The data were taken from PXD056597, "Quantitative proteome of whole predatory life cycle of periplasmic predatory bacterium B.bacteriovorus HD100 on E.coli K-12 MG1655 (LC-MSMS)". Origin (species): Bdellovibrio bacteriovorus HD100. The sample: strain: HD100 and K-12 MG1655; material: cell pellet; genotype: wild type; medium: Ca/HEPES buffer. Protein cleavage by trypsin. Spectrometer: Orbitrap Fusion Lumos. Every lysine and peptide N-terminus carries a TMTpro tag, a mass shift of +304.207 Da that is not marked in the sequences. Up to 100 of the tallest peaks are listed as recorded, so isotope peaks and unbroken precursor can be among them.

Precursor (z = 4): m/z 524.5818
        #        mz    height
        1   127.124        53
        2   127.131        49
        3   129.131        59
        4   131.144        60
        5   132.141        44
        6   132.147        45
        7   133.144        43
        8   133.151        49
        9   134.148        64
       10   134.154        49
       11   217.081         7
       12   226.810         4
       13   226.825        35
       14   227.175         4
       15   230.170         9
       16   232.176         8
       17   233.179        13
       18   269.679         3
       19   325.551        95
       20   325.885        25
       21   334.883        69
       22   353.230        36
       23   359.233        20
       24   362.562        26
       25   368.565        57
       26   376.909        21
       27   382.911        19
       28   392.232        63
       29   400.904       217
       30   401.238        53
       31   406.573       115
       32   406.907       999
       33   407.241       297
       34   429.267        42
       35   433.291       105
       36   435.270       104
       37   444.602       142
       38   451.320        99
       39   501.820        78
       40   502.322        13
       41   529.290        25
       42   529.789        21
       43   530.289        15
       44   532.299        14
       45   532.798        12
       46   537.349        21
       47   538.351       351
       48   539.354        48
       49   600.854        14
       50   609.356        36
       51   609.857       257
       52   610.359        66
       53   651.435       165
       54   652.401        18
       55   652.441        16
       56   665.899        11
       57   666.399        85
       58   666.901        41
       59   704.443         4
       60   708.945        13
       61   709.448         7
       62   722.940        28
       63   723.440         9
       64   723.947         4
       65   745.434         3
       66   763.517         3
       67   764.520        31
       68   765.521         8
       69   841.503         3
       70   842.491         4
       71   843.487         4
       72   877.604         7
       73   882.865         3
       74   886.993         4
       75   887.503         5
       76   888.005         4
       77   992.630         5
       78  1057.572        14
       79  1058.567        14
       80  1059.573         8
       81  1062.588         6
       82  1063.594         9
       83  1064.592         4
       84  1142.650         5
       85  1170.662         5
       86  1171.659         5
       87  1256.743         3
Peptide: AKGHTDLLISK
Reliability: secure
Lower-ranked matches: none in contention
Elemental formula: C76[13C]21H166N18[15N]6O25
Monoisotopic mass: 2094.2983 Da
Backbone bonds with an ion: 8 of 10
Protein: Dihydrolipoyl dehydrogenase (pdhD, Q6MPR7)
Position in protein: 368-378
Order not shown by the fragments: A1-G3
Peak identities:
* 127.124 = tag reporter
* 127.131 = tag reporter
* 129.131 = tag reporter
* 131.144 = tag reporter
* 132.141 = tag reporter
* 132.147 = tag reporter
* 133.144 = tag reporter
* 133.151 = tag reporter
* 134.148 = tag reporter
* 134.154 = tag reporter
* 217.081 = TD internal
* 227.175 = LL internal
* 269.679 = y2²⁺
* 334.883 = b4³⁺
* 368.565 = b5³⁺
* 406.907 = b6³⁺
* 407.241 = b6³⁺ iso1
* 433.291 = b3²⁺
* 444.602 = b7³⁺
* 451.320 = y1
* 501.820 = b4²⁺
* 502.322 = b4²⁺ iso1
* 538.351 = y2
* 539.354 = y2 iso1
* 600.854 = b6-H2O²⁺
* 609.857 = b6²⁺
* 610.359 = b6²⁺ iso1
* 651.435 = y3
* 652.441 = y3 iso1
* 666.399 = b7²⁺
* 666.901 = b7²⁺ iso1
* 722.940 = b8²⁺
* 723.440 = b8²⁺ iso1
* 723.947 = b8²⁺ iso2
* 764.520 = y4
* 765.521 = y4 iso1
* 877.604 = y5
* 992.630 = y6